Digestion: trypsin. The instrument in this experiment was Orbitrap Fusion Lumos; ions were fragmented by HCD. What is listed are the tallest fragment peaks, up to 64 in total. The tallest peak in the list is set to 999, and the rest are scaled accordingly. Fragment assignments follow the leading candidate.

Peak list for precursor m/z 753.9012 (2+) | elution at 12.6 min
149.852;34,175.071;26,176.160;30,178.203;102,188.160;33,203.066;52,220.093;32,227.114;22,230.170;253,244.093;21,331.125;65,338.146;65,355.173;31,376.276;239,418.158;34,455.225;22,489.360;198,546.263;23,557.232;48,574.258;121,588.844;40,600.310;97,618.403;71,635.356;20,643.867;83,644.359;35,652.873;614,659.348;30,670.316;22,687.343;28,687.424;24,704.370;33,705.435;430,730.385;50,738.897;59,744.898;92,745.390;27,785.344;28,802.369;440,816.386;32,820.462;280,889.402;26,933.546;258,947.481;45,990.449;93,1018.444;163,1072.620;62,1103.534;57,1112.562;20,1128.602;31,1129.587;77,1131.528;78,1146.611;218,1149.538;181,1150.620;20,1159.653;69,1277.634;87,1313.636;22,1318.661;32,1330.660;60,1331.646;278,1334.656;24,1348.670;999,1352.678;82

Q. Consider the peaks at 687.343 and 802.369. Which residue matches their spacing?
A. Measured gap 115.026 versus residue mass 115.027: a match to aspartate (D).

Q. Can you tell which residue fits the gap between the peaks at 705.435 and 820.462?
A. With a residue mass of 115.027, aspartate (D) matches the gap of 115.027.

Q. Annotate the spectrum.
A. 175.071 -> a2+, 203.066 -> b2+, 230.170 -> intact tag, 244.093 -> internal DQ, 331.125 -> b3+, 376.276 -> y1+, 418.158 -> b4+, 489.360 -> y2+, 546.263 -> a5+, 557.232 -> b5-NH3+, 574.258 -> b5+, 588.844 -> y8++, 618.403 -> y3+, 643.867 -> y9-H2O++, 644.359 -> y9-NH3++, 652.873 -> y9++, 659.348 -> a6+, 670.316 -> b6-NH3+, 687.343 -> b6+, 687.424 -> y4-H2O+, 705.435 -> y4+, 744.898 -> p-H2O++, 745.390 -> p-NH3++, 785.344 -> b7-NH3+, 802.369 -> b7+, 820.462 -> y5+, 889.402 -> b8+, 933.546 -> y6+, 990.449 -> a9+, 1018.444 -> b9+, 1072.620 -> y7-NH3+, 1103.534 -> a10+, 1131.528 -> b10+, 1159.653 -> y8-NH3+

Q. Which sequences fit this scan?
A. SDQSRLDSELK[+229.1629] - secure

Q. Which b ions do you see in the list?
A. b2, b3, b4, b5, b6, b7, b8, b9 and b10.

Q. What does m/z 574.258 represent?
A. The identity of the m/z 574.258 peak is b5+: the first 5 residues (SDQSR), charge 1+.

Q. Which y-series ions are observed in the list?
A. y1, y2, y3, y4, y5, y6, y8 and y9.